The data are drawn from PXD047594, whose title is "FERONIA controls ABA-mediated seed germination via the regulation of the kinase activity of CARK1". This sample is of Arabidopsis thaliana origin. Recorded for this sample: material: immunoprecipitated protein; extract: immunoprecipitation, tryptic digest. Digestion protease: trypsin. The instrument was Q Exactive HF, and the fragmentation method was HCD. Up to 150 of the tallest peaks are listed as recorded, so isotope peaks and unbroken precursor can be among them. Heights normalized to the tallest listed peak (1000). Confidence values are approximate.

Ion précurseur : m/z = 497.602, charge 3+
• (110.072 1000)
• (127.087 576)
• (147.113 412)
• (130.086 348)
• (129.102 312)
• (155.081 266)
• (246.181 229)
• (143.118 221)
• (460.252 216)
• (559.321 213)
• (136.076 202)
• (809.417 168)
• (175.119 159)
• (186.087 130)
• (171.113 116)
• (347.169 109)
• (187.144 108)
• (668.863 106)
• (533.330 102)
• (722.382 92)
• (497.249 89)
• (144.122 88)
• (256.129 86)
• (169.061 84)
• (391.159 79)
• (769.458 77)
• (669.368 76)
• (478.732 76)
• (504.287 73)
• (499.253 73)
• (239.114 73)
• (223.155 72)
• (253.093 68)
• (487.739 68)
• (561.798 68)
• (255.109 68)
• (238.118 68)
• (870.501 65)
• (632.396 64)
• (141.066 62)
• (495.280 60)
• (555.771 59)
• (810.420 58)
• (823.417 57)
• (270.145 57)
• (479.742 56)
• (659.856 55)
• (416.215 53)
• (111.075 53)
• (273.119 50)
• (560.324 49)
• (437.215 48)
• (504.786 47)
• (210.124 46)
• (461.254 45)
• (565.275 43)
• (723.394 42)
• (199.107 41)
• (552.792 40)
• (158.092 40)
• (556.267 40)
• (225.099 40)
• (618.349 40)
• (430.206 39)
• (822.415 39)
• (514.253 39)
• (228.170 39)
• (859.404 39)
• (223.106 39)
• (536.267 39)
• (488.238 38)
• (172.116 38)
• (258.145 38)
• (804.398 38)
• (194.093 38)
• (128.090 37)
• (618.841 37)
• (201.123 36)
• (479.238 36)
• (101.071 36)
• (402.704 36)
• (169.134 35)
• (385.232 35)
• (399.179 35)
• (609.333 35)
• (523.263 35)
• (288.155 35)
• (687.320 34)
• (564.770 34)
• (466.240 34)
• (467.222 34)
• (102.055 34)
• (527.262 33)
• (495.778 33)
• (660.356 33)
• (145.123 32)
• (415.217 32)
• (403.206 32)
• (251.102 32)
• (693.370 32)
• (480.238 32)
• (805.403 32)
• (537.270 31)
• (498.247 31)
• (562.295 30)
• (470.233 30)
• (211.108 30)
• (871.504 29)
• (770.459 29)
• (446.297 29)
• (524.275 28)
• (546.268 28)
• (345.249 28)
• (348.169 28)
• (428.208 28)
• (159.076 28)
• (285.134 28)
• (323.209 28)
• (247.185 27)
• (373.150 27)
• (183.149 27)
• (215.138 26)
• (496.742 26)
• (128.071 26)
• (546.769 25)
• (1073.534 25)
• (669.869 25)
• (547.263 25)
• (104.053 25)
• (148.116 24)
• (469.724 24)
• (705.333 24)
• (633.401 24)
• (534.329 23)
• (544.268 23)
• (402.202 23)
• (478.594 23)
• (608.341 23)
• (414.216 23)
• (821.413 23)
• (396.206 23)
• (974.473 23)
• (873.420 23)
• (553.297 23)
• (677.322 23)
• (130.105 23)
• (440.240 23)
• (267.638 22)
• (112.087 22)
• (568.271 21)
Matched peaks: 110.072 immonium H; 111.075 immonium H 13C; 127.087 a2; 128.090 a2 13C; 129.102 y1-H2O; 130.086 y1-NH3; 130.105 y1-H2O 13C; 147.113 y1; 148.116 y1 13C; 155.081 b2; 171.113 int(PT-CO); 172.116 int(PT-CO) 13C; 199.107 int(PT); 201.123 int(TV); 215.138 y4-NH3^2+; 225.099 int(DH-CO); 228.170 y2-H2O; 238.118 b3-H2O; 239.114 int(HT); 246.181 y2; 247.185 y2 13C; 253.093 int(DH); 256.129 b3; 270.145 int(VST-H2O); 288.155 int(VST); 345.249 y3; 385.232 y7^2+; 430.206 b8^2+; 446.297 y4; 467.222 int(TLDH); 478.594 y13^3+; 479.742 b9^2+; 495.280 y9-H2O^2+; 495.778 y9-H2O^2+ 13C; 504.287 y9^2+; 504.786 y9^2+ 13C; 514.253 b10-H2O^2+; 533.330 y5; 534.329 y5 13C; 552.792 y10-H2O^2+; 553.297 y10-H2O^2+ 13C; 561.798 y10^2+; 562.295 y10^2+ 13C; 564.770 b11-H2O^2+; 565.275 b11-H2O^2+ 13C; 609.333 y11-H2O^2+; 632.396 y6; 633.401 y6 13C; 659.856 y12-H2O^2+; 660.356 y12-H2O^2+ 13C; 668.863 y12^2+; 669.368 y12^2+ 13C; 669.869 y12^2+ 13C2; 769.458 y7; 770.459 y7 13C; 859.404 b8; 870.501 y8; 871.504 y8 13C
Candidates:
1. GPTLDHTHVSTVVK, confident
Calculated monoisotopic mass: 1489.7889 Da
Share of listed intensity explained: 54%
Termini: one end was not made by the enzyme
Residues the ladder does not order: none